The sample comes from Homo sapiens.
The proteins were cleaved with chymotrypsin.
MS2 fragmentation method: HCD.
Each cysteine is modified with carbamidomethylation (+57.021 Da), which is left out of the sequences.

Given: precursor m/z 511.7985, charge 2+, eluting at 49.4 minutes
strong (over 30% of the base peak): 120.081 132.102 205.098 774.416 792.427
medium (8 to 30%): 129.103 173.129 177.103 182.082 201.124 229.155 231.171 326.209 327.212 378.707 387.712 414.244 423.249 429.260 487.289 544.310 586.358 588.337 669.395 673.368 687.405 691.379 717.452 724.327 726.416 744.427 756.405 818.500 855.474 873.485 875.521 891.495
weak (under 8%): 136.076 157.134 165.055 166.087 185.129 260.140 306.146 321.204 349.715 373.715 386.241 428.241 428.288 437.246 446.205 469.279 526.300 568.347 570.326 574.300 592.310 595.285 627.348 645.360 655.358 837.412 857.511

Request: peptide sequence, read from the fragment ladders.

Precursor (2+) at m/z 511.7985: neutral mass 1021.582 Da.

y ladder, starting at 19.018 for water plus a proton, read from the C-terminus:
y1 132.102: +113.084 = L/I
y2 231.171: +99.069 = V
y(n) 717.452: +486.281 = a stretch that the mass alone does not identify
y(n) 818.500: +101.048 = T
y(n) 875.521: +57.021 = G
From the final y ion to the full peptide (MH+): 147.07 = F

With a proton (1.007) as the starting point, the b ladder from the N-terminus reads:
b2 205.098: +204.091 = a gap that could be F + G
b3 306.146: +101.048 = T
b(n) 592.310: +286.164 = a stretch that the mass alone does not identify
b(n) 691.379: +99.069 = V
b(n) 792.427: +101.048 = T
b(n) 891.495: +99.068 = V
Remainder from the last b ion to MH+ minus water: 113.08 = L/I

From these steps alone: FGT[286.164 Da]VTVL. Read L as L or I.

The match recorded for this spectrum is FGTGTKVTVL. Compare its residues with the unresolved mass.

The gap of 286.164 is GTK, calculated 286.164.
Calculated mass 1021.581 Da; observed 1021.582 Da.

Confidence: confident
Fragment ions:
120.081,imm. F
132.102,y1
173.129,int. VT-CO
177.103,a2
201.124,int. VT
205.098,b2
231.171,y2
306.146,b3
386.241,int. GTKV
387.712,b8-H2O++
428.288,int. KVTV
429.260,y9-H2O++
437.246,b9-H2O++
446.205,b5-H2O
574.300,b6-H2O
592.310,b6
673.368,b7-H2O
691.379,b7
717.452,y7
774.416,b8-H2O
792.427,b8
818.500,y8
857.511,y9-H2O
873.485,b9-H2O
875.521,y9
891.495,b9